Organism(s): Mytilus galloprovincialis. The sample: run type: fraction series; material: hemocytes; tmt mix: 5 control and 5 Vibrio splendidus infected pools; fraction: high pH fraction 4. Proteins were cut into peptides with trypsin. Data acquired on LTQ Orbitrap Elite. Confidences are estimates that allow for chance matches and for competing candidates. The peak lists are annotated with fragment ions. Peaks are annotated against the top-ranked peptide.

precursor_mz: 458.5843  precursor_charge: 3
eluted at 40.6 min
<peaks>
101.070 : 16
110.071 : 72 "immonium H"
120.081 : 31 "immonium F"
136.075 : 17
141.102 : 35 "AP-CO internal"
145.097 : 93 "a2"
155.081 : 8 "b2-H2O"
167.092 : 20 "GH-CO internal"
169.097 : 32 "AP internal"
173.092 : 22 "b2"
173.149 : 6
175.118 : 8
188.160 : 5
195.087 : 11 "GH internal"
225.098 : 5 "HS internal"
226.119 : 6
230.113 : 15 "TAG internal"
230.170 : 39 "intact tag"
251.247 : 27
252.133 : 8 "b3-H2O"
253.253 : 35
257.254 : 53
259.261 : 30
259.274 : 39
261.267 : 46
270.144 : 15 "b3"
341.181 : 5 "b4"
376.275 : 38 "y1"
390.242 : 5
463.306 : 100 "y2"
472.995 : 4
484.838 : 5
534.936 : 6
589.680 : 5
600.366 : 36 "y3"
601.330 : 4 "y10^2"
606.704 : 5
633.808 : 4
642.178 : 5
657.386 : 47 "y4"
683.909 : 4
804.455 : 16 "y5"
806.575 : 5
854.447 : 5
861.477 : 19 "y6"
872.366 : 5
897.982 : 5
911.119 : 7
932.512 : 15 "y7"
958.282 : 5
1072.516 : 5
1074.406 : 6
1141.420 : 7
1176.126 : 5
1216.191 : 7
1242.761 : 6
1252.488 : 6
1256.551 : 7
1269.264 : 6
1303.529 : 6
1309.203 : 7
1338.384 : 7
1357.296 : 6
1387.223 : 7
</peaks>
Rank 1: TAPATAGFGHSK[+229.1629] - 0.99
Calculated mass: 1372.7302 Da; Error: +0.6 ppm; Intensity explained: 60%; Bond coverage: 10 of 11; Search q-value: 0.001; Source protein: Tyrosine-protein kinase (MGAL_10B061518, A0A8B6GTZ4); Observed mass: 1372.731 Da